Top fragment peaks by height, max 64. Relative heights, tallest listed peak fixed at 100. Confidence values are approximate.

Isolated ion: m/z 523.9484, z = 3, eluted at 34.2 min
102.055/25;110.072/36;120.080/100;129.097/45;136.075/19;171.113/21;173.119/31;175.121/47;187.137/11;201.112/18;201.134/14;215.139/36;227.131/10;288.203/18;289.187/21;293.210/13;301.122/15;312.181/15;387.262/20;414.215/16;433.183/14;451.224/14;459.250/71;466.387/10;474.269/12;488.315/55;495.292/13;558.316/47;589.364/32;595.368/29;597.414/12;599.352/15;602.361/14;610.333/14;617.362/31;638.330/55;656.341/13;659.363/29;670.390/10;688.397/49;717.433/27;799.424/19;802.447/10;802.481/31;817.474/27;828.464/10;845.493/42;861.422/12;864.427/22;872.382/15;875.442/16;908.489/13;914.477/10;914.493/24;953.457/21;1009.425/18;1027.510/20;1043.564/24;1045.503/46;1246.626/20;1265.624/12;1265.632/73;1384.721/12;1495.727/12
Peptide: ELYHIPEAETVIR
Confidence: 99%
Other possibilities: none found
Modifications: none; Formula: C71H112N18O22; Calculated mass: 1568.8199 Da; Precursor error: +2.2 ppm; Matched intensity: 30%; Bonds covered: 6 of 12; Neutral mass: 1568.823 Da; Stretches of unproven order: E1-I5, P6-E7, T10-V11
Fragment annotation: 102.055 -> a1, 110.072 -> H immonium, 136.075 -> Y immonium, 175.121 -> y1, 215.139 -> a2, 288.203 -> y2, 414.215 -> internal-LYH, 488.315 -> y4, 599.352 -> y5-H2O, 617.362 -> y5, 638.330 -> b5-H2O, 656.341 -> b5, 670.390 -> y6-H2O, 688.397 -> y6, 799.424 -> y7-H2O, 864.427 -> b7-H2O, 914.493 -> y8

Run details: Proteins were cut into peptides with trypsin.